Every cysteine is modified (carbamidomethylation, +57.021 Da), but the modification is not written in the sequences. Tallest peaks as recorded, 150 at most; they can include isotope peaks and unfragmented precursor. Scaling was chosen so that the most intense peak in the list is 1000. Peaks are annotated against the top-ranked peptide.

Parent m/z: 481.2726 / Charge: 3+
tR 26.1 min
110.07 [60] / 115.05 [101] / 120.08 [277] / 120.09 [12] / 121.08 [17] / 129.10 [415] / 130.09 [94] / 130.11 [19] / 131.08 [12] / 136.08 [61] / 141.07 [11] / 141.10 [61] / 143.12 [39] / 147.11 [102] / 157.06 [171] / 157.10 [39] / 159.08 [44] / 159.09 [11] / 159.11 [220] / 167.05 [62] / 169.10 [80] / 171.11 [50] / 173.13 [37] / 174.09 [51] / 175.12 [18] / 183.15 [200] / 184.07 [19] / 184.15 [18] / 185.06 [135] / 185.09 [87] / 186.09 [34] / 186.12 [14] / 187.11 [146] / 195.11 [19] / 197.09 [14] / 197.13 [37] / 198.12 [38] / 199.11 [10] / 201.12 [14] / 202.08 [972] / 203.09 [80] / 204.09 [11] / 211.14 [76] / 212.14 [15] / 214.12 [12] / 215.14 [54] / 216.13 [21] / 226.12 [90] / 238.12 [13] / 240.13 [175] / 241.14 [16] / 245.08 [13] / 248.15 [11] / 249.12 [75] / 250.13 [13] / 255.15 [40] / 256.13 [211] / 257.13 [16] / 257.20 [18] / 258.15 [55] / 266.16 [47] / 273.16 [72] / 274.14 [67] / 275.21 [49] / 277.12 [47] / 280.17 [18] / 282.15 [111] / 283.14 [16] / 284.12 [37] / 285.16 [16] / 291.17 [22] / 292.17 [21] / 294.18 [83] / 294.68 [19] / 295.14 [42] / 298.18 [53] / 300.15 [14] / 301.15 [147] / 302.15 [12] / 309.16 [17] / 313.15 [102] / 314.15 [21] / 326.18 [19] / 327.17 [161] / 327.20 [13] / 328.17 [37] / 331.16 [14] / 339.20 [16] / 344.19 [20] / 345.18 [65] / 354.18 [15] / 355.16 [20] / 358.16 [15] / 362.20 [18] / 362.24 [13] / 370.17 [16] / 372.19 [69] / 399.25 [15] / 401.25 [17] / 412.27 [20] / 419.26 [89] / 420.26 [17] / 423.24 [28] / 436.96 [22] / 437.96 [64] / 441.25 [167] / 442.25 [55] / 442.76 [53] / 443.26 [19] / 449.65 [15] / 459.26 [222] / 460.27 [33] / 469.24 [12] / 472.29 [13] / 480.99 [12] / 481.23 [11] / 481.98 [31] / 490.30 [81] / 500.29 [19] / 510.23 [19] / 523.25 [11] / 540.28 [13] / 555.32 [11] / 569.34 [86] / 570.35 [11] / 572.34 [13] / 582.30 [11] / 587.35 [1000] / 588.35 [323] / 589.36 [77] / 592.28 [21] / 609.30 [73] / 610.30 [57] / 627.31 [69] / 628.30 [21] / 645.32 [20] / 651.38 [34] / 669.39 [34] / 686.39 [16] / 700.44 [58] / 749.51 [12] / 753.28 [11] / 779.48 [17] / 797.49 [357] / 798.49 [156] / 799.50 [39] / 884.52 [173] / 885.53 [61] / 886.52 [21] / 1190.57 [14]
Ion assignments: y6 587.35; b2 202.08; y1-H2O 129.10; y8 797.49; y6 M+1 588.35; SV-CO internal 159.11; SVS-H2O internal 256.13; PI-CO internal 183.15; VAS-H2O internal 240.13; y9 884.52; y8 M+1 798.49; b3 301.15; SV internal 187.11; b2-NH3 185.06; PAGS internal 313.15; y1 147.11; y1-NH3 130.09; PAG internal 226.12; y4 419.26; SP internal 185.09; y6-H2O 569.34; y6(2+) 294.18; y5 490.30; PA internal 169.10; b2 M+1 203.09; y6 M+2 589.36; PI internal 211.14; a3 273.16; b7-H2O 627.31; b4 372.19; SVS internal 274.14; ASVS internal 345.18; PA-CO internal 141.10; y9 M+1 885.53; y7 700.44; VAS internal 258.15; SPI internal 298.18; y9(2+) 442.76; a2 174.09; VA internal 171.11; y2 275.21; AS internal 159.08; SP-CO internal 157.10; VA-CO internal 143.12; SK-H2O internal 198.12; b3-NH3 284.12; b7-NH3 628.30; PAGS internal M+1 314.15; SK internal 216.13; b7 645.32; a4 344.19; b4-NH3 355.16; y1-H2O M+1 130.11; y9(2+) M+1 443.26; y6(2+) M+1 294.68; b2-H2O 184.07; SPI-H2O internal 280.17; PI-CO internal M+1 184.15; y2-H2O 257.20; y8-H2O 779.48; y4-H2O 401.25; y4 M+1 420.26; SVS-H2O internal M+1 257.13; VAS-H2O internal M+1 241.14; b3-H2O 283.14; IPAG internal 339.20; NVA internal 285.16; b4-H2O 354.18; y8(2+) 399.25; NV-CO internal 186.12; y5-H2O 472.29; b6-H2O 540.28; y3 362.24; AS-CO internal 131.08; NV internal 214.12; b3 M+1 302.15; y6-H2O M+1 570.35; b2 M+2 204.09; AS-H2O internal 141.07
First choice: SNVASVSPIPAGSKK, probability 99%
PTMs: none
Elemental formula: C62H108N18O21
Monoisotopic mass: 1440.7936 Da
Bond coverage: 12 of 14
Source protein: Cytoplasmic dynein 1 light intermediate chain 1 (DYNC1LI1, Q9Y6G9)
Location: 415-429
Protein's organism: Homo sapiens
Order taken from the database: S1-N2, S5-V6

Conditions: The specimen is from Homo sapiens. MS2 fragmentation method: HCD.